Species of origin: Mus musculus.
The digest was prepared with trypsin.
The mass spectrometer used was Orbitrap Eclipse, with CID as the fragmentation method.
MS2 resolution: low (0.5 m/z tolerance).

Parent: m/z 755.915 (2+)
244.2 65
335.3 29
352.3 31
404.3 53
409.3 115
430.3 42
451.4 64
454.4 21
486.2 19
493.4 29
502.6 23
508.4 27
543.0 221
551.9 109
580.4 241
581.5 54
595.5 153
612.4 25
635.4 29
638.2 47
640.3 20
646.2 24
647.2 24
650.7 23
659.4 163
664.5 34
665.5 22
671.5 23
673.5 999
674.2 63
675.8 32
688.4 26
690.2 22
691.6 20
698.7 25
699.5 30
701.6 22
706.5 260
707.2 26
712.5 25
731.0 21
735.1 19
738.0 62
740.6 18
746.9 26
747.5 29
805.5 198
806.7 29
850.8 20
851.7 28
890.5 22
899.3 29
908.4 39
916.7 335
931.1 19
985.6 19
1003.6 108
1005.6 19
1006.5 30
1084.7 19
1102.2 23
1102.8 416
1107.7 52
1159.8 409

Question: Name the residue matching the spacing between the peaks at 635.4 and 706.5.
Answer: The spacing of 71.1 matches alanine (A), whose residue mass is 71.0.

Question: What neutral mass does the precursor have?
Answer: Result 1509.815 Da; calc: (m/z − 1.00728) × 2.

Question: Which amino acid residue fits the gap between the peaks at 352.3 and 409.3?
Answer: Spacing 57.0 -> glycine (G), residue mass 57.0.

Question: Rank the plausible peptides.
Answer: [TMTpro]-VSGSAPISVGWF
Match probability: 99%

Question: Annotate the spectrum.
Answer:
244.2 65 n/a
335.3 29 y(2)-NH3
352.3 31 y(2)
404.3 53 b(1)
409.3 115 y(3)
430.3 42 n/a
451.4 64 n/a
454.4 21 n/a
486.2 19 n/a
493.4 29 n/a
502.6 23 n/a
508.4 27 y(4)
543.0 221 n/a
551.9 109 n/a
580.4 241 n/a
581.5 54 n/a
595.5 153 y(5)
612.4 25 n/a
635.4 29 b(4)
638.2 47 n/a
640.3 20 n/a
646.2 24 n/a
647.2 24 n/a
650.7 23 n/a
659.4 163 n/a
664.5 34 n/a
665.5 22 n/a
671.5 23 n/a
673.5 999 n/a
674.2 63 n/a
675.8 32 n/a
688.4 26 b(5)-H2O
690.2 22 n/a
691.6 20 n/a
698.7 25 n/a
699.5 30 n/a
701.6 22 n/a
706.5 260 b(5)
707.2 26 n/a
712.5 25 n/a
731.0 21 n/a
735.1 19 n/a
738.0 62 n/a
740.6 18 n/a
746.9 26 n/a
747.5 29 n/a
805.5 198 y(7)
806.7 29 y(7) iso1
850.8 20 n/a
851.7 28 n/a
890.5 22 n/a
899.3 29 n/a
908.4 39 n/a
916.7 335 b(7)
931.1 19 n/a
985.6 19 n/a
1003.6 108 b(8)
1005.6 19 n/a
1006.5 30 n/a
1084.7 19 b(9)-H2O
1102.2 23 n/a
1102.8 416 b(9)
1107.7 52 y(11)
1159.8 409 b(10)

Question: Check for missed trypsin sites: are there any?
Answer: None present.

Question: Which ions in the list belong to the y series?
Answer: y2, y3, y4, y5, y7 and y11.

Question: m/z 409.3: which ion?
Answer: m/z 409.3 represents y(3), namely the last 3 residues (GWF), charge 1+.

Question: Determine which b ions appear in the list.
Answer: b1, b4, b5, b7, b8, b9 and b10.